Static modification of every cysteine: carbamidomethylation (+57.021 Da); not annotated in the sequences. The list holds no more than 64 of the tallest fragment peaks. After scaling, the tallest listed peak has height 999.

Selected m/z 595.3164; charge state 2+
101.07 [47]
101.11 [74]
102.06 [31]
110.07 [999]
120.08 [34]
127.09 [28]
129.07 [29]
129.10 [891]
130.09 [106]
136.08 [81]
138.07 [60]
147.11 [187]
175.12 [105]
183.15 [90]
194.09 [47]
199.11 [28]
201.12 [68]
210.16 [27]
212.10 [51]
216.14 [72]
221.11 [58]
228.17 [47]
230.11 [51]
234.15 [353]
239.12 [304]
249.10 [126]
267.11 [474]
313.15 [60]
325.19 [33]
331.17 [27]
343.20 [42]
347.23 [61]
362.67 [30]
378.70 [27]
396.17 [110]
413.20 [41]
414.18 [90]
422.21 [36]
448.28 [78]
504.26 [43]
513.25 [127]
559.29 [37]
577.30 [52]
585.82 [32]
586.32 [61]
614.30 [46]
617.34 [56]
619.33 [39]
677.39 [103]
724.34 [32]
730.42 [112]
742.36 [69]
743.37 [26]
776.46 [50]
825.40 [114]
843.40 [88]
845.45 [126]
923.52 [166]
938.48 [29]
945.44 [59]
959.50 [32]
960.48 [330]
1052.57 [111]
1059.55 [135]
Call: HEFVTQTISK, probability 99%
Mods: none | Error: +3.7 ppm | Bonds covered: 9 of 9 | Protein's organism: Candida albicans | Stretches of unproven order: none
Marked peaks: y1 at 147.11 | y2 at 234.15 | y3 at 347.23 | y4 at 448.28 | y6 at 677.39 | y7 at 776.46 | y8 at 923.52 | y9 at 1052.57 | b2 at 267.11 | b3 at 414.18 | b4 at 513.25 | b5 at 614.30 | b6 at 742.36 | b7 at 843.40 | b7^2+ at 422.21 | y1-H2O at 129.10 | y1-NH3 at 130.09 | y2-H2O at 216.14 | b2-H2O at 249.10 | b3-H2O at 396.17 | b6-H2O at 724.34 | b6-H2O^2+ at 362.67 | b7-H2O at 825.40 | b7-H2O^2+ at 413.20 | b8-H2O at 938.48 | a2 at 239.12 | p-H2O^2+ at 586.32 | int. VT at 201.12 | int. TQ-H2O at 212.10 | int. TQ at 230.11 | int. TQT-H2O at 313.15 | int. QTI-H2O at 325.19 | int. TQT at 331.17 | int. QTI at 343.20 | immonium Q at 101.07 | immonium K at 101.11 | immonium E at 102.06 | immonium H at 110.07 | immonium F at 120.08
Likely also present: KVNDILNQSR/2 at m/z 593.83, with y1 at 175.12 | b2 at 228.17 | y4 at 504.26 | y5 at 617.34 | y6 at 730.42 | y7 at 845.45 | y8 at 959.50

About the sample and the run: Sample: Candida albicans. Sample details: material: isolated mitochondria; extract: FASP trypsin digest. Digestion was done with trypsin. Tandem mass spectra were obtained on LTQ Orbitrap Elite by means of HCD fragmentation.